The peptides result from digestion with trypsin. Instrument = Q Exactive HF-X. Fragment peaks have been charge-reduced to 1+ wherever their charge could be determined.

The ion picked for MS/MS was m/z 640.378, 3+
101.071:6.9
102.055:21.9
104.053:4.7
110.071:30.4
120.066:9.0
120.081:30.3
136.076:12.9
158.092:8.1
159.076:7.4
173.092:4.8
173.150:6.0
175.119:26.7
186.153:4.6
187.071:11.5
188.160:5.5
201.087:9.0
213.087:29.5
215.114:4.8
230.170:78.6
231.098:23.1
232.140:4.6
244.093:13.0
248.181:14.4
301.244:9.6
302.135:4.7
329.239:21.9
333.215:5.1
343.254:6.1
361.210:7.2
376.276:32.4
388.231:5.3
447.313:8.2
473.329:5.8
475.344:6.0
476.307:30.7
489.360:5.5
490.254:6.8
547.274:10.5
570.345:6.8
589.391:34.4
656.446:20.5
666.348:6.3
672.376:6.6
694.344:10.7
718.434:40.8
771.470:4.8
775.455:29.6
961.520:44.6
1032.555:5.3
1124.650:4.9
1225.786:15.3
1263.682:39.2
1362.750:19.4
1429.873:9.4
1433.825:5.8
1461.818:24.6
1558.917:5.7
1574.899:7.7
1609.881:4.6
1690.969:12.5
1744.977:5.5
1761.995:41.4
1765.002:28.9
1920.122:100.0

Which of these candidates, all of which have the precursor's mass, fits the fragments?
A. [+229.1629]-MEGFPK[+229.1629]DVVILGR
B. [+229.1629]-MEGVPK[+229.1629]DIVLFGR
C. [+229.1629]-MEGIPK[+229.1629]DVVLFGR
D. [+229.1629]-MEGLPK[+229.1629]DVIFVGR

A; [+229.1629]-MEGFPK[+229.1629]DVVILGR. Tally of matched b and y ions: 15 for A, 8 for B, 8 for C and 8 for D.

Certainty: 99%
Annotation:
- y1 +R, 175.119
- y2 +G, 232.140
- y6, 656.446
- y7 +D, 771.470
- y9 +PK[+229.1629], 1225.786
- y11 +GF, 1429.873
- y12 +E, 1558.917
- b1 +[+229.1629]-M, 361.210
- b2 +E, 490.254
- b3 +G, 547.274
- b4 +F, 694.344
- b7 +PK[+229.1629]D, 1263.682
- b8 +V, 1362.750
- b9 +V, 1461.818
- b10 +I, 1574.899
- y1-NH3, 158.092
- y2-NH3, 215.114
- a1, 333.215
- a4, 666.348
- a9, 1433.825
- internal PK[+229.1629]D, 570.345
- immonium E, 102.055
- immonium M, 104.053
- immonium F, 120.081
- intact tag, 230.170